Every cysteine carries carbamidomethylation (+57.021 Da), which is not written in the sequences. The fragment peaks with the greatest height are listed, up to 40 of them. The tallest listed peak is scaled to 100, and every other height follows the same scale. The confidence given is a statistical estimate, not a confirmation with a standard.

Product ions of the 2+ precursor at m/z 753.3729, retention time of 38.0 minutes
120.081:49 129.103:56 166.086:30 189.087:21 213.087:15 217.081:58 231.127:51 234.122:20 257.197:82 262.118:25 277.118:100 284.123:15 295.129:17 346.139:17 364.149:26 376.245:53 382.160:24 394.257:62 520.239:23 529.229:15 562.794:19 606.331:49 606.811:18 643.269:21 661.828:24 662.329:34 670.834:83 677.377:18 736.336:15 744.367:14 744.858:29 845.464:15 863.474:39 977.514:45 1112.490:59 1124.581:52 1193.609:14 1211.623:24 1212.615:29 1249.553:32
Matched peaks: 166.086: y1 +F | 295.129: y2 +E | 382.160: y3 +S | 529.229: y4 +F | 643.269: y5 +N | 1112.490: y10 | 1249.553: y11 +H | 257.197: b2 +KK | 394.257: b3 +H | 606.331: b5 +PD | 677.377: b6 +A | 863.474: b8 +SV | 977.514: b9 +N | 1124.581: b10 +F | 562.794: b10 2+ | 1211.623: b11 +S | 670.834: b12 2+ +E | 277.118: y2-H2O | 364.149: y3-H2O | 376.245: b3-H2O | 845.464: b8-H2O | 1193.609: b11-H2O | 661.828: b12-H2O 2+ | 662.329: b12-NH3 2+ | 744.367: precursor-H2O 2+ | 744.858: precursor-NH3 2+ | 189.087: int. SE-CO | 213.087: int. PD | 217.081: int. SE | 234.122: int. NF-CO | 262.118: int. NF | 284.123: int. PDA | 120.081: imm F
Possible identities:
  KKHPDASVNFSEF	99%
Modified residues: none
Molecular formula: C68H100N18O21
Calculated monoisotopic mass: 1504.7310 Da
Bond coverage: 9 of 12
Protein: High mobility group protein B1 (HMGB1, P09429)
Location: 29-41
Species: Homo sapiens
Residues whose order the peaks leave open: P4-D5, S7-V8

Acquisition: The sample analysed here came from Homo sapiens. Fragmentation method: HCD.